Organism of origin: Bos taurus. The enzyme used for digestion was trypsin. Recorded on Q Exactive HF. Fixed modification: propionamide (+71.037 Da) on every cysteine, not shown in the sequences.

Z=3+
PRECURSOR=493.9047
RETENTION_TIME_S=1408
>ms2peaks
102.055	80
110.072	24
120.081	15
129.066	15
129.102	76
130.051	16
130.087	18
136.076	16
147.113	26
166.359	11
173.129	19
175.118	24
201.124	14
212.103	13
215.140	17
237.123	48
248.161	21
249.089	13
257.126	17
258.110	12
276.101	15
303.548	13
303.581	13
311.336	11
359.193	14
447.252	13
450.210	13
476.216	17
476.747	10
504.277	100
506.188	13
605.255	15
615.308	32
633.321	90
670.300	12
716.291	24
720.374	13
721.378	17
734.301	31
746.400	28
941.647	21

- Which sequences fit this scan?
  * VTM(ox)QEELEGAQTK | 99%

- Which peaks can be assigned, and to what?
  {"y1 +K": 147.113, "y2 +T": 248.161, "y4 +AQ": 447.252, "y5 +G": 504.277, "y6 +E": 633.321, "y7 +L": 746.400, "b2 +VT": 201.124, "b4 +M(ox)Q": 476.216, "b5 +E": 605.255, "b6 +E": 734.301, "y1-H2O": 129.102, "y1-NH3": 130.087, "y3-NH3": 359.193, "y6-H2O": 615.308, "b6-CH4SO": 670.300, "b6-H2O": 716.291, "a2": 173.129, "int GA": 129.066, "int TM(ox)": 249.089, "int GAQ": 257.126, "int QE": 258.110, "int M(ox)Q": 276.101, "int TM(ox)QE": 506.188, "immonium E": 102.055}

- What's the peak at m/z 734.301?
  What appears at m/z 734.301 is b6, namely the first 6 residues (VTMQEE), charge 1+.

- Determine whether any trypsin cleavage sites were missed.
  Zero.